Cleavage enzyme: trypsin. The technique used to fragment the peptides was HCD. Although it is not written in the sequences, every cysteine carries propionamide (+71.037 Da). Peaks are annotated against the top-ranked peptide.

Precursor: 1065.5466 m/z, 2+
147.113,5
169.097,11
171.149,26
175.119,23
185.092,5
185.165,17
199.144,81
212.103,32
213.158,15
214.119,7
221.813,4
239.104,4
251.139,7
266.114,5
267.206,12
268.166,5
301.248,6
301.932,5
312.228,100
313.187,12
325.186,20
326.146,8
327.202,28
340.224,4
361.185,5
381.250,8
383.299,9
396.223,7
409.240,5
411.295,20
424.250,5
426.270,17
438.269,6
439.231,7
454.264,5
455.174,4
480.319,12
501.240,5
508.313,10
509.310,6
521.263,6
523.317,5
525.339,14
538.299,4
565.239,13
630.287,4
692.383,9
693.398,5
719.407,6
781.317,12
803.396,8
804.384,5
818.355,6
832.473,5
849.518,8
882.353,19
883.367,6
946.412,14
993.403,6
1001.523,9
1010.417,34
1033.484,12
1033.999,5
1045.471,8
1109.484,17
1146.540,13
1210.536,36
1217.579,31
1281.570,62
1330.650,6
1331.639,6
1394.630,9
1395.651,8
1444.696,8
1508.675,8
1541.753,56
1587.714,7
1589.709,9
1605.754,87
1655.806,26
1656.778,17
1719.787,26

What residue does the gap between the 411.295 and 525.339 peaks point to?
The distance between the peaks is 114.044, which fits the residue mass of asparagine (N), 114.043.

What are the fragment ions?
a2+ (171.149), y1+ (175.119), internal VL-CO (185.165), b2+ (199.144), internal NP (212.103), internal VL (213.158), internal VN (214.119), b3+ (312.228), internal PNI (325.186), internal NPN (326.146), internal LVN (327.202), y3+ (361.185), a4+ (383.299), internal PNIA (396.223), b4+ (411.295), internal VLVN (426.270), internal NPNI (439.231), y5-CH4SO+ (501.240), b5-NH3+ (508.313), b5+ (525.339), y5+ (565.239), y6-CH4SO+ (630.287), b7-NH3+ (719.407), y7+ (781.317), b8+ (849.518), y8+ (882.353), y9-NH3+ (993.403), y9+ (1010.417), y10+ (1109.484), y11-CH4SO+ (1146.540), y11+ (1210.536), y12-CH4SO+ (1217.579), y12+ (1281.570), y13-CH4SO+ (1330.650), y14-CH4SO+ (1444.696), y15-CH4SO+ (1541.753), y15+ (1605.754), y16-CH4SO+ (1655.806), y16+ (1719.787)

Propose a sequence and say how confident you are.
1) VVLVNPNIATVQTSEGM(+15.99)ADR [secure]

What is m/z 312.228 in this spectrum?
At m/z 312.228 the ion is b3+, which denotes the first 3 residues (VVL), charge 1+.

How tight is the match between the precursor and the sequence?
The theoretical value, m/z 1065.5466, yields a relative error of 0.0 ppm.

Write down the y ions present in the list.
y1, y3, y5, y7, y8, y9, y10, y11, y12, y15 and y16.